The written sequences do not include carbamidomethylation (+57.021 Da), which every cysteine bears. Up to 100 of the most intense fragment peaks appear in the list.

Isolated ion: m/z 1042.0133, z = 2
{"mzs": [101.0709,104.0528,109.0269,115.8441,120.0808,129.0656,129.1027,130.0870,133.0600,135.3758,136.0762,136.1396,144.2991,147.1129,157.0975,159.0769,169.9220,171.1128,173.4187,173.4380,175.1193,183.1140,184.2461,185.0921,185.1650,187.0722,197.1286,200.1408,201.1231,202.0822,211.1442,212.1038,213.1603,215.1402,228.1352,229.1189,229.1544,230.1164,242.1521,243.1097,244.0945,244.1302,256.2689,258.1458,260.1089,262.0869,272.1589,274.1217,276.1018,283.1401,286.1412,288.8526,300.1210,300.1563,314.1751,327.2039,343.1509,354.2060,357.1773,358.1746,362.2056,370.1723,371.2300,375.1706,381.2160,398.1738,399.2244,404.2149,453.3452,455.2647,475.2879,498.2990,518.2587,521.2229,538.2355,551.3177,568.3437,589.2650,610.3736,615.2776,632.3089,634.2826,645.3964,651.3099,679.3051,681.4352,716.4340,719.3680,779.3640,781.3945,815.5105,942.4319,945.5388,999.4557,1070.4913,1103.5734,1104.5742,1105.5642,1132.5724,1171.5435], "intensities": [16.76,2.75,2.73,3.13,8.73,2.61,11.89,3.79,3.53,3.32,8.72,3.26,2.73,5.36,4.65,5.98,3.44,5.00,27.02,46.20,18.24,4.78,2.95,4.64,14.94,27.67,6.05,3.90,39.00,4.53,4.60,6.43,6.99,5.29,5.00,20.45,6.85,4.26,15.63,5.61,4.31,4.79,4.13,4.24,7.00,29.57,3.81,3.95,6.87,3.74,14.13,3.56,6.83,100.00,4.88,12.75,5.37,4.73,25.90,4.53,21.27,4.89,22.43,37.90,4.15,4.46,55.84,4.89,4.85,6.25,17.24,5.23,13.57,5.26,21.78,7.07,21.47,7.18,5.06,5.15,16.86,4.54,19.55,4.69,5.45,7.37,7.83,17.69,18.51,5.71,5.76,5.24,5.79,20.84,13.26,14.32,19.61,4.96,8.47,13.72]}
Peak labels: 101.0709 imm(Q), 120.0808 imm(F), 129.1027 y1-18, 130.0870 y1-17, 136.0762 imm(Y), 147.1129 y1, 159.0769 a2, 187.0722 b2, 212.1038 int(TAG-18), 230.1164 int(TAG), 258.1458 y2-18, 272.1589 a3, 300.1563 b3, 358.1746 int(GNSV), 371.2300 a4, 381.2160 b4-18, 399.2244 b4, 404.2149 y3, 498.2990 b5, 518.2587 y4, 615.2776 y5-17, 632.3089 y5, 779.3640 y6, 942.4319 y7, 999.4557 y8, 1070.4913 y9, 1171.5435 y10
Suggested sequence: GEIVVGGNSVTAGYFNNQEK
ID confidence: confident
Modifications: none
Formula: C90H139N25O32
Calculated mass: 2082.0018 Da
Precursor error: +4.9 ppm
Explained intensity: 36%
Bond coverage: 13 of 19
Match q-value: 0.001
Stretches of unproven order: G1-E2, G6-V10, Q18-E19

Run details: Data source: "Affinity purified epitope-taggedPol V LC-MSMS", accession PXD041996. Sample source (organism): Arabidopsis thaliana. Conditions of this sample: strain: T87 cell line; material: cultured cells; genotype: stably expressing 3xFLAG-10xHis-NRPE1 and GFP; extract: anti-FLAG affinity purified Pol V complex; medium: JPL3 medium. For digestion, trypsin was used. MS/MS on Q Exactive, fragmentation by HCD.